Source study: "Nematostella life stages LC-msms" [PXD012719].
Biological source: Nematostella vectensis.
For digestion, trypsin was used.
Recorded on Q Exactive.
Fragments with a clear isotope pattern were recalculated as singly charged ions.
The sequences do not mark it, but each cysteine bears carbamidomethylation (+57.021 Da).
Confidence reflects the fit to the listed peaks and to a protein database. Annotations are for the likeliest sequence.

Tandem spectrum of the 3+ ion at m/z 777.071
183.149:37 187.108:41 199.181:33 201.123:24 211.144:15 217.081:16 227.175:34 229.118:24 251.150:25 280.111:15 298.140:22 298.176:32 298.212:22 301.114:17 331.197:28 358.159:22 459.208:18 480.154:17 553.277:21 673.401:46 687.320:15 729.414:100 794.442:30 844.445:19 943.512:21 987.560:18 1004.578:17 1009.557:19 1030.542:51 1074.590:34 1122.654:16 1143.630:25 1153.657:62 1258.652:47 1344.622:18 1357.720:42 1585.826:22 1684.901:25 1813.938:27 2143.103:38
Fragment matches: y6 729.414 | y7 844.445 | y8 943.512 | y9 1030.542 | y10 1143.630 | y11 1258.652 | y12 1357.720 | y14 1585.826 | y15 1684.901 | y16 1813.938 | y19 2143.103 | b2 187.108 | DIE internal 358.159 | TDIE internal 459.208
Ranking: {"SVTDIEVEVVDISVDPELKDK": "secure, 99%"}
Modified residues: none
Intensity explained: 43%
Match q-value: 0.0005
Protein match: Phospholipase A2 (NEMVEDRAFT_v1g199410, A7RMR9)
Protein positions: 32-52
Precursor neutral mass: 2328.191 Da
Order not fixed by the main ion series: S1-V2, T3-I5, E8-V9, P16-K21